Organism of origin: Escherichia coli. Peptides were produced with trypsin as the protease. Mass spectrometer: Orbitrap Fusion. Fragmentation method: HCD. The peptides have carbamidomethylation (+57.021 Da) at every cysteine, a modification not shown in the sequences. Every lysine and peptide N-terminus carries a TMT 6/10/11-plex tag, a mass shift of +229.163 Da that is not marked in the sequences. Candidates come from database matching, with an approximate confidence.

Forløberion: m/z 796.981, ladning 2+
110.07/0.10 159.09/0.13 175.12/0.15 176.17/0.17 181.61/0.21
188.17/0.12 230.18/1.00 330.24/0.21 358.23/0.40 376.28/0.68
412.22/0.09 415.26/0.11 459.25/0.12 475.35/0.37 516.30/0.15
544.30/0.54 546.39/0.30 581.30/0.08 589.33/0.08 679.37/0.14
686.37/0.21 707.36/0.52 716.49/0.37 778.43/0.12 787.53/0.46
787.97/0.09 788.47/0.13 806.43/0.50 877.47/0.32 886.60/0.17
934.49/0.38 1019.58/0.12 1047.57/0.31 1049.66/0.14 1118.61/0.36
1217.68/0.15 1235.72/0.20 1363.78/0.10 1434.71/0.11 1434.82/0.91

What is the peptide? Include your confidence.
{"QGEYVAGLAVK": "99%"}

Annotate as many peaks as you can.
376.28: y(1)
475.35: y(2)
546.39: y(3)
716.49: y(5)
787.53: y(6)
886.60: y(7)
1049.66: y(8)
1235.72: y(10)
358.23: b(1)
415.26: b(2)
544.30: b(3)
707.36: b(4)
806.43: b(5)
877.47: b(6)
934.49: b(7)
1047.57: b(8)
1118.61: b(9)
1217.68: b(10)
330.24: a(1)
516.30: a(3)
679.37: a(4)
778.43: a(5)
1019.58: a(8)
787.97: precursor-18^2
788.47: precursor-17^2

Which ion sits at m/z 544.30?
Ion b(3) is the peak at m/z 544.30: the first 3 residues (QGE), charge 1+.

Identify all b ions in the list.
b1, b2, b3, b4, b5, b6, b7, b8, b9 and b10.